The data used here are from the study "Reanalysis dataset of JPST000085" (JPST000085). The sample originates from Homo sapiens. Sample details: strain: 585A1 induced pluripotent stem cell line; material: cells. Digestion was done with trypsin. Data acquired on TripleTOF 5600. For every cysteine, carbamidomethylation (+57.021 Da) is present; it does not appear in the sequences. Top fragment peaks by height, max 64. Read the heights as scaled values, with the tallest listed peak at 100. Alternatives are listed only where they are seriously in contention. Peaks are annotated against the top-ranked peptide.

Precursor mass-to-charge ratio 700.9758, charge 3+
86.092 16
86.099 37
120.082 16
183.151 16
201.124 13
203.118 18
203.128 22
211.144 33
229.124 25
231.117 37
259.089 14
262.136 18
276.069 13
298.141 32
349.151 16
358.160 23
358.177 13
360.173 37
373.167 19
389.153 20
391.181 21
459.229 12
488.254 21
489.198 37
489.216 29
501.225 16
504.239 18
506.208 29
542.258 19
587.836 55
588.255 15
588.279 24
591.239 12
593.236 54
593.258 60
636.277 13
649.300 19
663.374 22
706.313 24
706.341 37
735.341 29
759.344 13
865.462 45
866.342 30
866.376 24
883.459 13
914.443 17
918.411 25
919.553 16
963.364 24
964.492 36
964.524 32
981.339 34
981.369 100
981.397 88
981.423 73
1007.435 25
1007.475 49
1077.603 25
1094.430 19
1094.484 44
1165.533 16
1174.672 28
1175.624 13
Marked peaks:
imm L/I	86.099
imm F	120.082
a2	203.118
b2	231.117
y2	262.136
internal FSN	349.151
internal VEE	358.160
y3-H2O	373.167
y3	391.181
b4	489.198
y4	506.208
b5	588.279
y5	593.236
y6	706.313
b6	735.341
y7	866.342
b8-H2O	918.411
y8-H2O	963.364
y8	981.397
b9	1007.435
y9	1094.484
Interpretation: MVEEVFSNAIDCLSDEDK, 99%
Modifications: only the fixed ones; Elemental formula: C87H137N21O35S2; Calculated mass: 2099.9027 Da; Species: Homo sapiens